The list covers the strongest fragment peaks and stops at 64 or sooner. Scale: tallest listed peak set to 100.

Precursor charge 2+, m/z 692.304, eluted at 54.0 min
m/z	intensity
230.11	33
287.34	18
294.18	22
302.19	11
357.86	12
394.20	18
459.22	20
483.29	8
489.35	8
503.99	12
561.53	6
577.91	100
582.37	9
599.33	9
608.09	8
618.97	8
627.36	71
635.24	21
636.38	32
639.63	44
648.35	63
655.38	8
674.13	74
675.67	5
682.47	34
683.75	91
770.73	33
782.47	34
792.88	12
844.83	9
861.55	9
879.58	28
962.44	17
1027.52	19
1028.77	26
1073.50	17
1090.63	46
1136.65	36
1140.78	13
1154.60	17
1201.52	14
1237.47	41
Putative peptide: NDGAFSHVM[+15.9949]DFK
How sure: confident
Could also be: nothing close
PTMs: oxidation on M9
Formula: C60H86N16O20S
Intensity explained: 40%
Bonds covered: 7 of 11
Precursor neutral mass: 1382.593 Da
Cleavage: one end was not made by the enzyme
Order not fixed by the main ion series: A4-F5, S6-H7, V8-D10
Peak labels: 230.11 (b2), 287.34 (b3), 294.18 (y2), 577.91 (y10(2+)), 635.24 (y11(2+)), 655.38 (y5), 683.75 (p-H2O(2+)), 861.55 (y7-H2O), 879.58 (y7), 1073.50 (b10-NH3), 1090.63 (b10), 1154.60 (y10), 1237.47 (b11)

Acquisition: The sample was sourced from Bacillus subtilis subsp. subtilis str. 168. The proteins had been digested by trypsin. Fragmentation: CID. Fragments were measured at unit resolution, so match them within 0.5 m/z.